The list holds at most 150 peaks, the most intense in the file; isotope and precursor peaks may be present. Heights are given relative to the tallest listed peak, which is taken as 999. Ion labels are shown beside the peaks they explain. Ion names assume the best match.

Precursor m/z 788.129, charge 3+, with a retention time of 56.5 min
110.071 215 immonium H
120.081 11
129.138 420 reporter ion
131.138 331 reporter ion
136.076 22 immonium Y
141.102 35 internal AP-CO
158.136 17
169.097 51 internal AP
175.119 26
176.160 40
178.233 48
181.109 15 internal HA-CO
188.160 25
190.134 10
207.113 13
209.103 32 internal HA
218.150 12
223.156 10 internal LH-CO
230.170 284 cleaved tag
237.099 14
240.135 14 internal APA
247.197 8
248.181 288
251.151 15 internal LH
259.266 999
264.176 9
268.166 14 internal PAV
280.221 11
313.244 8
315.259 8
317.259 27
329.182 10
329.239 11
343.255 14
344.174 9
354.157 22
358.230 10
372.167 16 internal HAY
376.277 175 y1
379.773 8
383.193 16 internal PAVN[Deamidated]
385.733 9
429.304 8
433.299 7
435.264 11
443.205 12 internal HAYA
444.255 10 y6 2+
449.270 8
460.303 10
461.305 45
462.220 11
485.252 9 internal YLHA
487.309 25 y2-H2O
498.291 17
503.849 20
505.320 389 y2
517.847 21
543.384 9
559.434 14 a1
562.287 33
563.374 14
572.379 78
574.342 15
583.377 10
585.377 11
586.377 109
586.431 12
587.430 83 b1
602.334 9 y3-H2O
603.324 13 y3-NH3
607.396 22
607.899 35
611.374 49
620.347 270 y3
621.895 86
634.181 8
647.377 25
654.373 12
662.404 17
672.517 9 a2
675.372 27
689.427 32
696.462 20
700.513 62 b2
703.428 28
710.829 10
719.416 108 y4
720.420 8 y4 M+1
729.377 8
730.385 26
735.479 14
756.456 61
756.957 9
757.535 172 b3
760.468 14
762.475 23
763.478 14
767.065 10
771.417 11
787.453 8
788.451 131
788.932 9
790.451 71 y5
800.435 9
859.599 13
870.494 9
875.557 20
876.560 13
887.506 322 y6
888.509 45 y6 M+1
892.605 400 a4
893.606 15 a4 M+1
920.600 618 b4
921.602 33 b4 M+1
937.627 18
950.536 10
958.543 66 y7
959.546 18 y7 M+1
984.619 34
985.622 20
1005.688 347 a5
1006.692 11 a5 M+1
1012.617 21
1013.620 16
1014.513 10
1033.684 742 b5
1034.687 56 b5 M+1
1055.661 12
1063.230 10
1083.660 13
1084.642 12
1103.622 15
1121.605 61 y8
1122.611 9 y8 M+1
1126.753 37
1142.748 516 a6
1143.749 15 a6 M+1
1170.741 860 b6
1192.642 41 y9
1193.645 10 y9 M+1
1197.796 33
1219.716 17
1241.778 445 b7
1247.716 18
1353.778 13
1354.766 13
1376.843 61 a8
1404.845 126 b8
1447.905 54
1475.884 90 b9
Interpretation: [TMT6plex]-K[TMT6plex]IGYLHAYAPAVN[Deamidated]EK[TMT6plex]
P(correct): 99%
Chemical formula: C102[13C]12H179N22[15N]3O28
Monoisotopic mass: 2361.3665 Da
Backbone bonds with an ion: 14 of 14
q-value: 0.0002
Protein match: Uncharacterized protein YfkD (yfkD, O34579)
Residues: 200-214
Organism: Bacillus subtilis
Stretches of unproven order: none

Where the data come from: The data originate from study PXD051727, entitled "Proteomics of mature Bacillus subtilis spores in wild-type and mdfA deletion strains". The sample derives from Bacillus subtilis PY79. Spores lysed in 8 M urea, reduced with TCEP, alkylated with chloroacetamide, digested with LysC and trypsin, C18 desalted, TMT10plex labelled, high-pH reversed-phase fractionated into 8 fractions; nano-UPLC C18 with Orbitrap Fusion Lumos HCD data-dependent acquisition. Sample conditions: strain: PY79; material: mature spores; extract: high pH reversed-phase peptide fraction; fraction: 6. Digestion: trypsin.